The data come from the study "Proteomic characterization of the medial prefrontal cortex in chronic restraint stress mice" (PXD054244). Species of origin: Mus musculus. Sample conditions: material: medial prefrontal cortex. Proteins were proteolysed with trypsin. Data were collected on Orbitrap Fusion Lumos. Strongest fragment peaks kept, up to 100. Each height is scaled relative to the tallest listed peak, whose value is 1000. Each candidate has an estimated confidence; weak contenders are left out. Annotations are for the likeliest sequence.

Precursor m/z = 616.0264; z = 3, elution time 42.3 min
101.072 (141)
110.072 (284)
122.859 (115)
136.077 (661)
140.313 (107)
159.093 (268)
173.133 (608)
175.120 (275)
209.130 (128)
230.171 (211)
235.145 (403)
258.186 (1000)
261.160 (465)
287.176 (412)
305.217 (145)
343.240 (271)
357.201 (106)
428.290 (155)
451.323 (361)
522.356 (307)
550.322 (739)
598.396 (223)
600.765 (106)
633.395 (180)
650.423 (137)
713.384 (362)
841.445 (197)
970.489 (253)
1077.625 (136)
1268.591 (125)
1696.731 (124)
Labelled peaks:
y1 +K(tmtpro): 451.323
y2 +A: 522.356
y3 +Q: 650.423
b3 +(tmtpro)-SSA: 550.322
b4 +Y: 713.384
b5 +Q: 841.445
b6 +E: 970.489
y3-17: 633.395
Q immonium: 101.072
Y immonium: 136.077
intact tag: 305.217
ID: (tmtpro)-SSAYQELLQAK(tmtpro)
Chance of being right: 99%
Modifications: a TMTpro tag on the N-terminus and a TMTpro tag on K11 | Formula: C70[13C]14H138N16[15N]4O25 | Error: +4.4 ppm | Intensity explained: 39% | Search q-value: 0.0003